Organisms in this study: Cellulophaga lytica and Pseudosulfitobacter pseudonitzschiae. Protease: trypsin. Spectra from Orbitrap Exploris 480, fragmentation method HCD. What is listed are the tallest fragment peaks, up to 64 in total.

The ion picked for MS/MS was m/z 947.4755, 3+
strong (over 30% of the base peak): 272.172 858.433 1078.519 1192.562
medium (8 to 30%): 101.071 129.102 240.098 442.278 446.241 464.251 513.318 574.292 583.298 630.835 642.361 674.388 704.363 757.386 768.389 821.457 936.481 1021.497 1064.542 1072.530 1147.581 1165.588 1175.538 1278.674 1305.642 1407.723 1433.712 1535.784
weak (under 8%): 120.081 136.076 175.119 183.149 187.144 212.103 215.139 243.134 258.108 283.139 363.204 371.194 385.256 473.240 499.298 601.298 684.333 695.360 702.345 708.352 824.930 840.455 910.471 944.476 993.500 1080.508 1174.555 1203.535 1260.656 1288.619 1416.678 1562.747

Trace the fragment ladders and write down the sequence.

The precursor at m/z 947.4755 with charge 3+ has a neutral mass of 2839.405 Da.

Stepping through the y ions from the C-terminus, beginning from water plus a proton (19.018):
y1 175.119: +156.101 = R
y2 272.172: +97.053 = P
y3 385.256: +113.084 = L/I
y4 442.278: +57.022 = G
y5 513.318: +71.040 = A
y6 642.361: +129.043 = E
y7 757.386: +115.025 = D
y8 858.433: +101.047 = T
y9 1021.497: +163.064 = Y
y10 1078.519: +57.022 = G
y11 1192.562: +114.043 = N
y12 1305.642: +113.080 = L/I
y13 1433.712: +128.070 = Q
y14 1562.747: +129.035 = E
Last y -> MH+ (whole peptide): 1277.66 = a stretch of undetermined residues

b series, N-terminal residue first, counted from a proton (1.007):
b 363.204: +362.197 = a stretch of undetermined residues
b 464.251: +101.047 = T
b 674.388: +210.137 = tentatively L/I + P, order unknown
b 821.457: +147.069 = F
b 936.481: +115.024 = D
b 993.500: +57.019 = G
b 1064.542: +71.042 = A
b 1165.588: +101.046 = T
b 1278.674: +113.086 = L/I
b 1407.723: +129.049 = E
b 1535.784: +128.061 = Q

Combined: {362.197}T{210.137}FDGATLEQLNGYTDEAGLPR. These steps give only the mass of each gap. L is written for L/I.

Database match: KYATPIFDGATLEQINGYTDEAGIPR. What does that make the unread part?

362.197: KYA, 362.195 by calculation
210.137: PI, 210.137 by calculation
Calculated mass 2839.403 Da; observed 2839.405 Da.

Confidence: very high
Annotation: 1192.562 y11, 272.172 y2, 1078.519 y10, 858.433 y8, 1165.588 b11, 1305.642 y12, 464.251 b4, 1021.497 y9, 757.386 y7, 442.278 y4, 1064.542 b10, 1147.581 b11-H2O, 1407.723 b13, 642.361 y6, 1278.674 b12, 513.318 y5, 1175.538 y11-NH3, 936.481 b8, 574.292 b11-H2O++, 674.388 b6, 446.241 b4-H2O, 704.363 b13++, 1535.784 b14, 583.298 b11++, 630.835 b12-H2O++, 821.457 b7, 101.071 imm(Q), 240.098 int EQ-H2O, 768.389 b14++, 1433.712 y13, 136.076 imm(Y), 175.119 y1, 473.240 int PIFD, 258.108 int EQ, 371.194 int LEQ, 993.500 b9, 1288.619 y12-NH3, 1562.747 y14, 910.471 b17++, 187.144 int TL-CO, 1416.678 y13-NH3, 385.256 y3, 243.134 int LE, 120.081 imm(F), 601.298 int PIFDGA, 695.360 b13-H2O++, 363.204 b3, 1174.555 y11-H2O, 215.139 int TL, 1260.656 b12-H2O, 708.352 y13-H2O++, 824.930 b15++